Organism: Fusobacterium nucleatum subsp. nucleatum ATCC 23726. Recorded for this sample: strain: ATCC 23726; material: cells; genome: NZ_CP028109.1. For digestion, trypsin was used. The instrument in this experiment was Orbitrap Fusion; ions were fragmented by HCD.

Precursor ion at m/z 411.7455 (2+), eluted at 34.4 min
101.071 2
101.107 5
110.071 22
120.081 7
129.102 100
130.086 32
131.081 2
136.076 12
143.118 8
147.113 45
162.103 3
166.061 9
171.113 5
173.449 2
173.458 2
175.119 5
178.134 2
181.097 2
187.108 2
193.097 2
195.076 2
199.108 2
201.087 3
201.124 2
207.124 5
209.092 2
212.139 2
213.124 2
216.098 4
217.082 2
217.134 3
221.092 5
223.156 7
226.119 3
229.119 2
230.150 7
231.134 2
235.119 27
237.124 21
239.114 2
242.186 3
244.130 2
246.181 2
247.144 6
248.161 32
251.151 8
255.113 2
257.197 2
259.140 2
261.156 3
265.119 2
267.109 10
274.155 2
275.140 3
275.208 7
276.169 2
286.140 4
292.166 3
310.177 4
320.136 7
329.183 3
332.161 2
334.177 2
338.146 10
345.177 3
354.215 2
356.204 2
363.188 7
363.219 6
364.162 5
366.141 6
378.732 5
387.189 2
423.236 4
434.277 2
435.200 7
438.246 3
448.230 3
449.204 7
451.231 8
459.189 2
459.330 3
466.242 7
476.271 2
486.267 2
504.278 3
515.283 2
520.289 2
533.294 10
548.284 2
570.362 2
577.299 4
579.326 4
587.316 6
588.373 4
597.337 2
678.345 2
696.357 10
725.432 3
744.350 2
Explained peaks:
| m/z | ion |
|---|---|
| 129.102 | y1-H2O |
| 147.113 | y1 |
| 130.086 | y1-NH3 |
| 235.119 | b2 |
| 110.071 | immonium H |
| 338.146 | HEA internal |
| 451.231 | HEAI internal |
| 435.200 | b4 |
| 320.136 | HEA-H2O internal |
| 275.208 | y2 |
| 363.219 | y6++ |
| 101.107 | immonium K |
| 207.124 | a2 |
| 364.162 | b3 |
| 588.373 | y5 |
| 725.432 | y6 |
| 459.330 | y4 |
| 520.289 | a5 |
| 257.197 | y2-H2O |
| 548.284 | b5 |
| 354.215 | y6-H2O++ |
| 570.362 | y5-H2O |
Match: PHEAIKK, near certain
Explained intensity: 48%
Bonds covered: 6 of 6
Protein match: Rubredoxin (bcd, D5RDA0)
Location: 38-44
Taxon: Fusobacterium nucleatum
Peptide ends: one end was not made by the enzyme
Residues whose order the peaks leave open: none